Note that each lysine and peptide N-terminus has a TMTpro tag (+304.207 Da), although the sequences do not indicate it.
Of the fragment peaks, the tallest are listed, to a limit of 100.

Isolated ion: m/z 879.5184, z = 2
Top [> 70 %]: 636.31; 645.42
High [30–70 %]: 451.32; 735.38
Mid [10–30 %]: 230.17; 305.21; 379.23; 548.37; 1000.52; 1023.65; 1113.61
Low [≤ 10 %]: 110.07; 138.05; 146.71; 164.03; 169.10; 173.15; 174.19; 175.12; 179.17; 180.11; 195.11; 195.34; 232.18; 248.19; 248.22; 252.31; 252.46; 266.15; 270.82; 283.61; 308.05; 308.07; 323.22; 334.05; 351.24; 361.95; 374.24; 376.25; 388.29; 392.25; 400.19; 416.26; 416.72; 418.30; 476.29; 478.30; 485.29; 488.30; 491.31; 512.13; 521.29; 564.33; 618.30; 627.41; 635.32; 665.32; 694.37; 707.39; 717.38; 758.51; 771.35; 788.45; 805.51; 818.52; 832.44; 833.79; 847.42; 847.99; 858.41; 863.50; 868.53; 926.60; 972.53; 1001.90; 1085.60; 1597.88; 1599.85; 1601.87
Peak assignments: 451.32 y1, 548.37 y2, 645.42 y3, 758.51 y4, 926.60 y6, 1023.65 y7, 392.25 b1, 521.29 b2, 636.31 b3, 735.38 b4, 832.44 b5, 1000.52 b7, 1113.61 b8, 627.41 y3-H2O, 618.30 b3-H2O, 717.38 b4-H2O, 707.39 a4, 972.53 a7, 169.10 int(PA), 195.11 int(PP), 266.15 int(PPA), 379.23 int(PPAL), 476.29 int(PPALP), 305.21 tag ion
Match: SEDVPPALPPK, 99%
Chemical formula: C68[13C]14H134N14[15N]4O23
Monoisotopic mass: 1757.0220 Da
Intensity explained: 78%
Backbone bonds with an ion: 9 of 10
Protein: Epidermal growth factor receptor substrate 15 (Eps15, P42567)
Measured neutral mass: 1757.022 Da
Residues whose order the peaks leave open: P6-A7

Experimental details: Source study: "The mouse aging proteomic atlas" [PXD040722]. Sampled organism(s): Mus musculus. Conditions of this sample: strain: C57BL/6J; genotype: wild type; mixed in run: ages 6, 15, 24 and 30 months. The digesting enzyme was trypsin. The spectra were recorded on Orbitrap Fusion Lumos.